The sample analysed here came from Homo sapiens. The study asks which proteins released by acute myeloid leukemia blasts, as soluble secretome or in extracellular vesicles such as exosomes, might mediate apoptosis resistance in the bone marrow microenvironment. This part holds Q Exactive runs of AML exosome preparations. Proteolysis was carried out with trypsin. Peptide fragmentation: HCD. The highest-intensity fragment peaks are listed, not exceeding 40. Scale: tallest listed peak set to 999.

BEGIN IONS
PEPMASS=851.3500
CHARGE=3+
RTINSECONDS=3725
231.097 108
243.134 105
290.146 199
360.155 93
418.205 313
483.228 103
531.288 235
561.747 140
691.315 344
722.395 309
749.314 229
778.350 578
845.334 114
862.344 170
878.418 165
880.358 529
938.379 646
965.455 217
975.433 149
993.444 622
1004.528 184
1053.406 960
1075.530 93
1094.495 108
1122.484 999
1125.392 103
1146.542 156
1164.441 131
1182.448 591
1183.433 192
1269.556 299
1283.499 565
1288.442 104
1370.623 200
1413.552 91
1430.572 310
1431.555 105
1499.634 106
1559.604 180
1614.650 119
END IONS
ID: EDYRGQMIEFTEDC(cam)SC(cam)LQDR - confident
Molecular formula: C103H158N30O40S3 | Calculated mass: 2551.0414 Da | Precursor error: -5.2 ppm | Bonds covered: 13 of 19 | Source protein: Gamma-crystallin D (CRYGD, P07320) | Location: 96-115
Peak annotations:
* 231.097 = int. TE
* 243.134 = int. IE
* 290.146 = y2
* 418.205 = y3
* 531.288 = y4
* 561.747 = b9²⁺
* 691.315 = y5
* 749.314 = b6
* 778.350 = y6
* 862.344 = b7-H2O
* 880.358 = b7
* 938.379 = y7
* 965.455 = a8
* 975.433 = b8-H2O
* 993.444 = b8
* 1053.406 = y8
* 1094.495 = a9
* 1122.484 = b9
* 1164.441 = y9-H2O
* 1182.448 = y9
* 1269.556 = b10
* 1283.499 = y10
* 1413.552 = y11-NH3
* 1430.572 = y11
* 1499.634 = b12
* 1559.604 = y12